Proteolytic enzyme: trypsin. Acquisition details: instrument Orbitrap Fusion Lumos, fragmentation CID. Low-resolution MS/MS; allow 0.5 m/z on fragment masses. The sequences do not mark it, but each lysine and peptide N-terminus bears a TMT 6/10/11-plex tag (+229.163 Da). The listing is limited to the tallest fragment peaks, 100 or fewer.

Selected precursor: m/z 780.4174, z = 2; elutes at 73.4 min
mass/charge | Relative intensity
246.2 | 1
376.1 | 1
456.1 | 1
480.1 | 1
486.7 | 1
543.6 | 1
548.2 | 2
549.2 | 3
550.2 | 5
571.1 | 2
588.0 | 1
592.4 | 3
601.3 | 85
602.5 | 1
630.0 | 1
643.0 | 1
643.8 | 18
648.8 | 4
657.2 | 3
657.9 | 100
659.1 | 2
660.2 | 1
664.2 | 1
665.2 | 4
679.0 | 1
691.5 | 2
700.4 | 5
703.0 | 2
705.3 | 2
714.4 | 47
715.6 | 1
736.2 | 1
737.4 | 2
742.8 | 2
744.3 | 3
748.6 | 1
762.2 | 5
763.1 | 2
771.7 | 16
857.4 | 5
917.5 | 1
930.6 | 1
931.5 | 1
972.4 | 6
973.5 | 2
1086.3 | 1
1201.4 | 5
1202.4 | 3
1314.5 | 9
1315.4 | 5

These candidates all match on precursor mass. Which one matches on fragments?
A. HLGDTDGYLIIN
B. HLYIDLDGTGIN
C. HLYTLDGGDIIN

Option: C; peptide: HLYTLDGGDIIN.

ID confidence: 0.99
Peak labels:
657.9: b10++
601.3: b9++
714.4: b11++
1314.5: b10
972.4: b6
1201.4: b9
857.4: b5
1315.4: b10 iso1
1202.4: b9 iso1
744.3: b4
973.5: b6 iso1